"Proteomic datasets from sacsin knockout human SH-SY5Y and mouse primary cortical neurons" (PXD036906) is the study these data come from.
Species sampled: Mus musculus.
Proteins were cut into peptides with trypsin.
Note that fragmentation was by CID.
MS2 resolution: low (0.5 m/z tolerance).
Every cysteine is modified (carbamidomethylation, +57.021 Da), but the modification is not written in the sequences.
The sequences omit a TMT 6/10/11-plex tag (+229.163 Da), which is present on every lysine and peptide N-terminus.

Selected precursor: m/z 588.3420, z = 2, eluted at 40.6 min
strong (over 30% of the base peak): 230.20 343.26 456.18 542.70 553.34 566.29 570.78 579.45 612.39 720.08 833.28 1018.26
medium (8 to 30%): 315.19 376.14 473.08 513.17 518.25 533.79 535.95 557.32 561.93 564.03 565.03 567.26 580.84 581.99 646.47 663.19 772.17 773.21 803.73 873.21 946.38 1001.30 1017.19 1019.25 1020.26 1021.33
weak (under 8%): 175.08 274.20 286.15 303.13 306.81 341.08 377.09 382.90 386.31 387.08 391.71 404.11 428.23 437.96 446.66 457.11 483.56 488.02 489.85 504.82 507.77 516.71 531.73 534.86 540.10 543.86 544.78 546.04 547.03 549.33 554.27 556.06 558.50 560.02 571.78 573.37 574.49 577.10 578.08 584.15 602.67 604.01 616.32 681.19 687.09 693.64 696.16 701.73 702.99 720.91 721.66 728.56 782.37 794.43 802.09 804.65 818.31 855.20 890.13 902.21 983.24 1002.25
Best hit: LIGVCTQR
P(correct): 0.99
Modifications: only the fixed ones
Molecular formula: C47[13C]4H91N14[15N]O14S
Calculated mass: 1174.6695 Da
Mass error: -0.1 ppm
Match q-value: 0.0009
Protein: Tyrosine-protein kinase Fer (Fer, P70451)
Position in protein: 624-631
Taxon: Mus musculus
Interpreted peaks:
175.08 → y1+ +R
303.13 → y2+ +Q
404.11 → y3+ +T
564.03 → y4+ +C
663.19 → y5+ +V
720.08 → y6+ +G
833.28 → y7+ +I
343.26 → b1+ +L
456.18 → b2+ +I
513.17 → b3+ +G
612.39 → b4+ +V
772.17 → b5+ +C
873.21 → b6+ +T
1001.30 → b7+ +Q
387.08 → y3-NH3+
546.04 → y4-H2O+
315.19 → a1+
428.23 → a2+
579.45 → precursor-H2O++
457.11 → b2+ iso1
720.91 → y6+ iso1
773.21 → b5+ iso1
1002.25 → b7+ iso1